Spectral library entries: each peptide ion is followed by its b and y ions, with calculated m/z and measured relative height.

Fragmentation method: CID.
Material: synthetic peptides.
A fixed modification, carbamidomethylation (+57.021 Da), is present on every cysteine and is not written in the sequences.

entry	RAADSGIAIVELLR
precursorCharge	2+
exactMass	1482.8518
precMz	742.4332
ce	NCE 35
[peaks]
228.146/40 <b2>
288.203/40 <y2>
299.183/30 <b3>
371.696/30 <b8++>
401.287/220 <y3>
414.210/559 <b4>
428.238/40 <b9++>
463.805/10 <y8++>
477.772/50 <b10++>
501.242/40 <b5>
530.330/70 <y4>
542.293/40 <b11++>
558.263/50 <b6>
593.346/20 <y11++>
598.835/30 <b12++>
628.864/30 <y12++>
629.398/160 <y5>
655.377/30 <b13++>
664.383/170 <y13++>
671.347/210 <b7>
813.519/320 <y7>
855.468/220 <b9>
926.603/130 <y8>
954.537/120 <b10>
983.625/200 <y9>
1070.657/999 <y10>
1083.579/400 <b11>
1185.684/110 <y11>
1196.663/150 <b12>
1256.721/250 <y12>
1309.747/210 <b13>
1327.758/50 <y13>

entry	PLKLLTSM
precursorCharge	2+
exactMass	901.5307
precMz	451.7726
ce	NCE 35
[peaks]
150.058/260 <y1>
211.144/210 <b2>
237.090/410 <y2>
333.731/50 <b6++>
338.138/250 <y3>
339.239/180 <b3>
346.704/50 <y6++>
377.247/210 <b7++>
564.306/90 <y5>
565.407/390 <b5>
666.455/410 <b6>
692.401/999 <y6>
753.487/320 <b7>
805.485/310 <y7>

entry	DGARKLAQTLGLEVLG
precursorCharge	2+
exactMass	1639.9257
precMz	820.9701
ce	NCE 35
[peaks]
400.194/50 <b4>
417.234/40 <y4>
471.262/30 <b9++>
527.804/30 <b10++>
528.289/70 <b5>
530.318/30 <y5>
556.315/50 <b11++>
587.340/50 <y6>
612.857/230 <b12++>
621.377/40 <y12++>
641.373/210 <b6>
677.378/370 <b13++>
699.427/50 <y13++>
700.424/70 <y7>
712.410/360 <b7>
726.912/849 <b14++>
734.946/60 <y14++>
763.457/999 <y15++>
783.454/759 <b15++>
801.472/80 <y8>
840.469/210 <b8>
929.530/40 <y9>
941.516/120 <b9>
1000.567/20 <y10>
1054.600/350 <b10>
1111.622/80 <b11>
1113.651/20 <y11>
1224.706/130 <b12>
1241.746/20 <y12>
1353.749/30 <b13>

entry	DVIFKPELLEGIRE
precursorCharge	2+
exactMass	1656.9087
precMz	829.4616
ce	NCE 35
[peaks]
328.187/70 <b3>
474.267/60 <y4>
475.255/40 <b4>
528.290/10 <y9++>
592.338/80 <y10++>
603.310/30 <y5>
665.872/60 <y11++>
700.403/10 <b6>
716.394/40 <y6>
722.414/40 <y12++>
755.935/30 <b13++>
771.948/110 <y13++>
958.520/20 <y8>
1055.573/999 <y9>
1183.668/110 <y10>
1184.656/60 <b10>
1330.737/70 <y11>

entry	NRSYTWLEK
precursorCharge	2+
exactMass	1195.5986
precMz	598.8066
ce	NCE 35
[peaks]
271.151/50 <b2>
276.155/180 <y2>
288.163/20 <y4++>
358.183/20 <b3>
389.239/170 <y3>
404.690/50 <b6++>
420.219/100 <y6++>
461.233/30 <b7++>
521.247/90 <b4>
525.754/20 <b8++>
541.785/20 <y8++>
575.319/110 <y4>
622.294/210 <b5>
676.366/70 <y5>
808.374/629 <b6>
839.430/40 <y6>
921.458/999 <b7>
926.462/150 <y7>
1050.500/879 <b8>

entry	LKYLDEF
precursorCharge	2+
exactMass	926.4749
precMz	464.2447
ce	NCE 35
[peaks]
166.086/440 <y1>
242.186/500 <b2>
295.129/60 <y2>
317.184/30 <b5++>
381.705/110 <b6++>
405.250/100 <b3>
407.703/20 <y6++>
410.156/480 <y3>
518.334/679 <b4>
523.240/50 <y4>
633.361/250 <b5>
686.303/999 <y5>
762.403/699 <b6>
814.398/130 <y6>

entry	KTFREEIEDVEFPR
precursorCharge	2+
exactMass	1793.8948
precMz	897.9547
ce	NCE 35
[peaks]
272.172/20 <y2>
419.240/290 <y3>
533.319/30 <b4>
548.283/30 <y4>
574.783/10 <b9++>
647.351/999 <y5>
662.362/40 <b5>
688.838/10 <b11++>
709.849/30 <y11++>
762.378/180 <y6>
783.383/80 <y12++>
791.405/120 <b6>
810.899/10 <b13++>
833.907/40 <y13++>
891.421/20 <y7>
904.489/20 <b7>
1004.505/130 <y8>
1033.531/140 <b8>
1133.547/60 <y9>
1148.558/869 <b9>
1247.627/30 <b10>
1262.590/90 <y10>
1376.669/270 <b11>
1523.738/80 <b12>
1620.790/10 <b13>

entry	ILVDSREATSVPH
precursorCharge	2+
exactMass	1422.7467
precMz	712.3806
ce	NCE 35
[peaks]
227.175/10 <b2>
253.130/210 <y2>
352.198/10 <y3>
439.230/20 <y4>
441.271/20 <b4>
492.249/80 <y9++>
536.785/20 <b10++>
540.278/30 <y5>
549.762/20 <y10++>
599.297/60 <y11++>
611.315/20 <y6>
634.846/50 <b12++>
655.839/70 <y12++>
684.404/110 <b6>
813.446/10 <b7>
884.484/40 <b8>
983.490/50 <y9>
985.531/50 <b9>
1072.563/40 <b10>
1098.517/20 <y10>
1171.632/999 <b11>
1197.586/20 <y11>
1268.684/30 <b12>

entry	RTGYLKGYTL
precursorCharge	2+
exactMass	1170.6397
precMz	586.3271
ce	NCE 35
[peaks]
233.150/224 <y2>
258.156/15 <b2>
315.178/30 <b3>
360.214/30 <b6++>
388.724/75 <b7++>
396.213/30 <y3>
470.256/403 <b8++>
478.241/268 <b4>
520.780/298 <b9++>
581.329/60 <y5>
591.325/537 <b5>
694.413/45 <y6>
719.420/999 <b6>
776.441/224 <b7>
914.498/30 <y8>
939.505/373 <b8>
1015.546/45 <y9>

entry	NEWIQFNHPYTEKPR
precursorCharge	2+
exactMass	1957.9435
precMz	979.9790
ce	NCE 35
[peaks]
400.267/130 <y3>
430.172/200 <b3>
529.309/40 <y4>
543.256/60 <b4>
630.357/90 <y5>
644.825/20 <y10++>
671.315/30 <b5>
708.855/50 <y11++>
765.397/150 <y12++>
793.420/60 <y6>
818.383/40 <b6>
858.436/380 <y13++>
890.473/999 <y7>
892.923/90 <b14++>
922.958/40 <y14++>
932.426/30 <b7>
1027.532/330 <y8>
1069.485/340 <b8>
1141.575/240 <y9>
1166.538/20 <b9>
1288.643/270 <y10>
1329.601/50 <b10>
1416.702/200 <y11>
1430.649/30 <b11>
1529.786/60 <y12>
1559.691/100 <b12>
1687.786/60 <b13>

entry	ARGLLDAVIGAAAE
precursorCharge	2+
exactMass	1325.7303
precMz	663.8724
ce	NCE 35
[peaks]
219.098/120 <y2>
228.146/10 <b2>
285.167/10 <b3>
290.135/130 <y3>
349.203/10 <b7++>
361.172/30 <y4>
398.251/40 <b4>
418.193/340 <y5>
455.279/30 <b9++>
483.790/180 <b10++>
511.335/90 <b5>
519.309/260 <b11++>
531.277/569 <y6>
554.827/999 <b12++>
590.346/789 <b13++>
626.362/140 <b6>
628.354/30 <y13++>
630.346/110 <y7>
697.399/140 <b7>
701.383/60 <y8>
796.468/699 <b8>
816.410/50 <y9>
909.552/899 <b9>
929.494/40 <y10>
966.573/130 <b10>
1037.610/529 <b11>
1099.599/20 <y12>
1108.647/430 <b12>
1179.684/50 <b13>

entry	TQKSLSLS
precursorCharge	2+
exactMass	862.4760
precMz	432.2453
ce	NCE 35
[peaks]
219.134/120 <y2>
230.114/420 <b2>
306.166/70 <y3>
323.182/30 <b6++>
358.208/70 <b3>
379.724/689 <b7++>
381.721/80 <y7++>
419.250/20 <y4>
445.241/20 <b4>
506.282/50 <y5>
558.325/210 <b5>
634.377/999 <y6>
645.357/270 <b6>
758.441/350 <b7>
762.436/30 <y7>

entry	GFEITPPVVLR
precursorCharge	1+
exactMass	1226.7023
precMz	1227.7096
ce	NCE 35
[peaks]
387.271/20 <y3>
548.271/10 <b5>
583.393/30 <y5>
645.324/20 <b6>
680.445/559 <y6>
742.377/10 <b7>
781.493/80 <y7>
841.445/60 <b8>
894.577/999 <y8>
940.514/70 <b9>
1023.620/50 <y9>
1053.598/50 <b10>
1170.688/30 <y10>

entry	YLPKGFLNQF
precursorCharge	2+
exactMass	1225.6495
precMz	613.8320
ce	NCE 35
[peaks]
277.155/270 <b2>
294.145/20 <y2>
408.188/40 <y3>
467.263/90 <b8++>
475.758/999 <y8++>
502.302/20 <b4>
521.272/30 <y4>
531.293/280 <b9++>
532.300/20 <y9++>
706.392/40 <b6>
725.362/40 <y6>
819.476/80 <b7>
853.457/10 <y7>
933.519/140 <b8>
950.509/689 <y8>
1061.578/40 <b9>